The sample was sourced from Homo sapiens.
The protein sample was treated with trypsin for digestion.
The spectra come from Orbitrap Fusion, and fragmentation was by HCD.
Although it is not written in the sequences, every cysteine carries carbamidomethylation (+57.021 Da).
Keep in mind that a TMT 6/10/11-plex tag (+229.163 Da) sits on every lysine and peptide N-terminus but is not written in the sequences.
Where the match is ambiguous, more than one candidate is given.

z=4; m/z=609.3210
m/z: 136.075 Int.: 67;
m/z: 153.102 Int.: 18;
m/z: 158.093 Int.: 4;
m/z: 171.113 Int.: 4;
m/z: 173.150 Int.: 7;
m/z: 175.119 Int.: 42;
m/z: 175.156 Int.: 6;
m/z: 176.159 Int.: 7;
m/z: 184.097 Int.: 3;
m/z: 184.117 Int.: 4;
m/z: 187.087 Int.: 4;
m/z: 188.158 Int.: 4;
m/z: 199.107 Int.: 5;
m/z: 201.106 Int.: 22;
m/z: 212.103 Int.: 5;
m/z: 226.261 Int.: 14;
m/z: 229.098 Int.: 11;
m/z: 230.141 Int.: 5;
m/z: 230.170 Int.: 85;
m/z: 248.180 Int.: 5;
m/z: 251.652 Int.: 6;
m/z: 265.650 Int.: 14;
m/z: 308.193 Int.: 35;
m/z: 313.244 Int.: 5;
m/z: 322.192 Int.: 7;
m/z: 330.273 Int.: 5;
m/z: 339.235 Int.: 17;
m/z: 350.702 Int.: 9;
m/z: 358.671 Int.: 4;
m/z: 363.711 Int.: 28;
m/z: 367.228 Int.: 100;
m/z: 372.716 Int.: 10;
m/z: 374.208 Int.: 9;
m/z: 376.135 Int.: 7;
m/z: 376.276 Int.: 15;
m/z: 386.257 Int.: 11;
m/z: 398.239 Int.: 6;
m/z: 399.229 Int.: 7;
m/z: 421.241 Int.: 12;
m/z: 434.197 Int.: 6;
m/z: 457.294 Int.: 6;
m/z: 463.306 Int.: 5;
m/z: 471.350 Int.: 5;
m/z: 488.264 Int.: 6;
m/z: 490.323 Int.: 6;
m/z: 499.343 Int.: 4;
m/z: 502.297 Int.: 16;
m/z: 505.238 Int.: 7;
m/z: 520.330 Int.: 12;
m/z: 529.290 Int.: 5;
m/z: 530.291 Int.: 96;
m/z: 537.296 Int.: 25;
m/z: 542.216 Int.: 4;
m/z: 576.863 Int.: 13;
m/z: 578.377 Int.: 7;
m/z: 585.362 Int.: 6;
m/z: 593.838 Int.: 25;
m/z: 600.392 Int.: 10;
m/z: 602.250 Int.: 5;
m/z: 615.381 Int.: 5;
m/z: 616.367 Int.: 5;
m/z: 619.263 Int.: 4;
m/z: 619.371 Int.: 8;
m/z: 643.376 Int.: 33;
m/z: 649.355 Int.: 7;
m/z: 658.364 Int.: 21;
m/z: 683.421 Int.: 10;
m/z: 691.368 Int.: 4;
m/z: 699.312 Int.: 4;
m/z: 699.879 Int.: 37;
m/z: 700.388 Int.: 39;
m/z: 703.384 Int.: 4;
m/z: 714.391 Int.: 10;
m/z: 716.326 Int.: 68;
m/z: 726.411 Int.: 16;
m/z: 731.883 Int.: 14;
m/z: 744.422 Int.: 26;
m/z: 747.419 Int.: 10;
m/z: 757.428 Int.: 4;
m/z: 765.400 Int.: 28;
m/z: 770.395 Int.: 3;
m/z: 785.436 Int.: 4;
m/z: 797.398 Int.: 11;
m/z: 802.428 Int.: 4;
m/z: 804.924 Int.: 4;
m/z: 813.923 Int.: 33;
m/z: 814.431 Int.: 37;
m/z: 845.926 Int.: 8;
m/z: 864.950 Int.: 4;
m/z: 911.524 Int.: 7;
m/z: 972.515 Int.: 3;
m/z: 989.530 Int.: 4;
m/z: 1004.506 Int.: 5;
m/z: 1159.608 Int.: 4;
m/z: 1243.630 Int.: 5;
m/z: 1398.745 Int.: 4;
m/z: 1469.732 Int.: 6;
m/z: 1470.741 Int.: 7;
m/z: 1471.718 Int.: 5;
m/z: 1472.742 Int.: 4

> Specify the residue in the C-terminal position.
Residue: arginine (R).

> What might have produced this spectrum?
HYITPMM(ox)ELKPNAGSDR (0.95)

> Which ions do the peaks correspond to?
| m/z | ion |
|---|---|
| 136.075 | immonium Y |
| 158.093 | y_1-NH3 |
| 171.113 | internal TP-CO |
| 175.119 | y_1 |
| 184.117 | b_1^2 |
| 199.107 | internal TP |
| 201.106 | internal PM-CO |
| 212.103 | internal PN |
| 229.098 | internal PM |
| 230.170 | whole tag |
| 265.650 | b_2^2 |
| 322.192 | b_3^2 |
| 339.235 | a_1 |
| 358.671 | y_7^2 |
| 363.711 | b_4-H2O^2 |
| 367.228 | b_1 |
| 372.716 | b_4^2 |
| 376.135 | internal PMM(ox) |
| 421.241 | b_5^2 |
| 434.197 | y_4 |
| 471.350 | internal LK |
| 502.297 | a_2 |
| 505.238 | y_5 |
| 530.291 | b_2 |
| 537.296 | y_8^2 |
| 542.216 | internal PNAGSD |
| 593.838 | y_9^2 |
| 600.392 | internal ELK |
| 602.250 | y_6-NH3 |
| 615.381 | a_3 |
| 643.376 | b_3 |
| 649.355 | y_10-H2O^2 |
| 658.364 | y_10^2 |
| 699.312 | y_7-NH3 |
| 699.879 | y_11-CH4SO^2 |
| 716.326 | y_7 |
| 726.411 | b_4-H2O |
| 731.883 | y_11^2 |
| 744.422 | b_4 |
| 765.400 | y_12-CH4SO^2 |
| 797.398 | y_12^2 |
| 813.923 | y_13-CH4SO^2 |
| 814.431 | y_13-CH4SO^2 13C |
| 845.926 | y_13^2 |
| 972.515 | b_6 |
| 1398.745 | y_11-CH4SO |